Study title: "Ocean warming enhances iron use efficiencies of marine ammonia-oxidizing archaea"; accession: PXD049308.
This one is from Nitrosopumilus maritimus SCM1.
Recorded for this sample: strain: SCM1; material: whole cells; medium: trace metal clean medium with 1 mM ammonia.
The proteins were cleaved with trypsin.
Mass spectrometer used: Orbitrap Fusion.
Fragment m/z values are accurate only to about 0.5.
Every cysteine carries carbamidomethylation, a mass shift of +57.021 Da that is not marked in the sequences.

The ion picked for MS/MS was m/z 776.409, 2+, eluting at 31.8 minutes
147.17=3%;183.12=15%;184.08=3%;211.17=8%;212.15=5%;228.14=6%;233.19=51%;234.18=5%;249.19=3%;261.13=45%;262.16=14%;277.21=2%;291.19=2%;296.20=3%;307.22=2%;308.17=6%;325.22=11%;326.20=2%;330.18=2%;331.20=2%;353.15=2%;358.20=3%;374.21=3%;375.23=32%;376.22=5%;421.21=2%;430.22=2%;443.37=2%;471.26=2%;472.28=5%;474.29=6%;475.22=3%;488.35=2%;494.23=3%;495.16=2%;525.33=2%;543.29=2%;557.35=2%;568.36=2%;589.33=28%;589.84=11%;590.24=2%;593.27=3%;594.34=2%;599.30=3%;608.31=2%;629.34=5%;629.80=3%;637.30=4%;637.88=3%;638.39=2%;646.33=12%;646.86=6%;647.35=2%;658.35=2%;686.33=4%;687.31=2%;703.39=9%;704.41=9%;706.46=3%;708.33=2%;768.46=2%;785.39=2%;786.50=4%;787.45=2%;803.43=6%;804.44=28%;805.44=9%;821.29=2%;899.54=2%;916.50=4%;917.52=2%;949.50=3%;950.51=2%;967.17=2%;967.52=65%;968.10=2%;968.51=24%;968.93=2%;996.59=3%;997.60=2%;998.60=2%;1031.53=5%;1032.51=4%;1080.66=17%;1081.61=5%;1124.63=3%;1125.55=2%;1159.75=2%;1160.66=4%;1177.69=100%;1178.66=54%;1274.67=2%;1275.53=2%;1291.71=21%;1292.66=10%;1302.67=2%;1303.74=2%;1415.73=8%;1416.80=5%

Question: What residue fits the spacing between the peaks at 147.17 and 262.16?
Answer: The residue mass of aspartate (D) is 115.03, which matches the gap of 114.99.

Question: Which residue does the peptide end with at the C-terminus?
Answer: Lysine, symbol K.

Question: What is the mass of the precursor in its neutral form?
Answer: 1550.803 Da, calculated as (m/z − 1.00728) × 2.

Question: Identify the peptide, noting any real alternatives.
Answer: FLNPIYTNDVIDK
Reliability: confident
Other possibilities: n/a

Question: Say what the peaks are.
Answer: y1 147.17, a2 233.19, b2 261.13, y2 262.16, y3 or b3 375.23, b4 472.28, y4 474.29, b5-NH3 568.36, y5 589.33, y11 2+ 646.33, y6-NH3 686.33, y6-NH3 iso1 687.31, y6 703.39, y7-H2O 786.50, y7 804.44, y7 iso1 805.44, y8-H2O 949.50, y8 967.52, y9 1080.66, y9 iso1 1081.61, y10 1177.69, y10 iso1 1178.66, y11-NH3 1274.67, y11-NH3 iso1 1275.53, y11 1291.71, y11 iso1 1292.66